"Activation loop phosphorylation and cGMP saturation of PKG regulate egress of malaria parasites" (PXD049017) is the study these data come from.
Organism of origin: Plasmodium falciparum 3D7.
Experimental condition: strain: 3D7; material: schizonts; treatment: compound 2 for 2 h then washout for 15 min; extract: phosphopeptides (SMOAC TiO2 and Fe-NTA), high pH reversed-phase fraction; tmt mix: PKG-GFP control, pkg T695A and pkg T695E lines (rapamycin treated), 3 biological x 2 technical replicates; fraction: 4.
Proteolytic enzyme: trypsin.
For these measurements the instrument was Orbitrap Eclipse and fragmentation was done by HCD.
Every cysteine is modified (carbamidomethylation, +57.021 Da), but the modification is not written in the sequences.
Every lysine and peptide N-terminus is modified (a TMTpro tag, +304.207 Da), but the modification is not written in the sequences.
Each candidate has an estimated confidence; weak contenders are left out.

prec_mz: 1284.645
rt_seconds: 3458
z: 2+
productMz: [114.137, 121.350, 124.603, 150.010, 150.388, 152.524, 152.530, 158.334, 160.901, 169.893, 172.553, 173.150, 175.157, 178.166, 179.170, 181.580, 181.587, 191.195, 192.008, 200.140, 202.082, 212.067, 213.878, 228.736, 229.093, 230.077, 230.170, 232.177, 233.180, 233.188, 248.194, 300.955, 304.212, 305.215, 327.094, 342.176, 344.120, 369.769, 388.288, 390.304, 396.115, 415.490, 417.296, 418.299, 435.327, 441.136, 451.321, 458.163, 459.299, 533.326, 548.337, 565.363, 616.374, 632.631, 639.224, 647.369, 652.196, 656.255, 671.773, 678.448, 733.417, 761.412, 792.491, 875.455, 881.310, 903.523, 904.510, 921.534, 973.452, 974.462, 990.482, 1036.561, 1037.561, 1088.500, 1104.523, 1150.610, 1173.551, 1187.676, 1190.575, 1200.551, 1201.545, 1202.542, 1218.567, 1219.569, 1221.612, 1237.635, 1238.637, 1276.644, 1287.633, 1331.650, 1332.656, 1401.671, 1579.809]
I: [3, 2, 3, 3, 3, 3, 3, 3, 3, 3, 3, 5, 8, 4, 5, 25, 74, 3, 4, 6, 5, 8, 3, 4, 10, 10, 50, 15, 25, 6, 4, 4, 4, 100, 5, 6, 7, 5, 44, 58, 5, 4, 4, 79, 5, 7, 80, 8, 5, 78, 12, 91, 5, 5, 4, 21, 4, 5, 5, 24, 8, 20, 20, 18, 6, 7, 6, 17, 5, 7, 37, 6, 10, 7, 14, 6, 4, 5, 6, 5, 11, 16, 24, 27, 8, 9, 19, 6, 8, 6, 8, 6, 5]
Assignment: IDNNNDNNISNDENINK
Confidence in the match: confident
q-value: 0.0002
Protein: CCZ1/INTU/HSP4 first Longin domain-containing protein (PF3D7_1107200, Q8IIT1)
Taxon: Plasmodium falciparum
Measured neutral mass: 2567.275 Da
Order taken from the database: none
Interpreted peaks: 451.321 (y1), 565.363 (y2), 678.448 (y3), 792.491 (y4), 921.534 (y5), 1036.561 (y6), 1150.610 (y7), 1237.635 (y8), 418.299 (b1), 533.326 (b2), 647.369 (b3), 761.412 (b4), 875.455 (b5), 990.482 (b6), 1104.523 (b7), 1218.567 (b8), 1331.650 (b9), 548.337 (y2-NH3), 903.523 (y5-H2O), 904.510 (y5-NH3), 973.452 (b6-NH3), 1200.551 (b8-H2O), 1201.545 (b8-NH3), 1401.671 (b10-NH3), 390.304 (a1), 733.417 (a4), 1190.575 (a8), 202.082 (int SN), 229.093 (int NN), 230.077 (int DN), 342.176 (int NNI), 344.120 (int DNN), 458.163 (int DNNN), 305.215 (cleaved tag), 1202.542 (b8-NH3 iso1), 1219.569 (b8 iso1), 1332.656 (b9 iso1)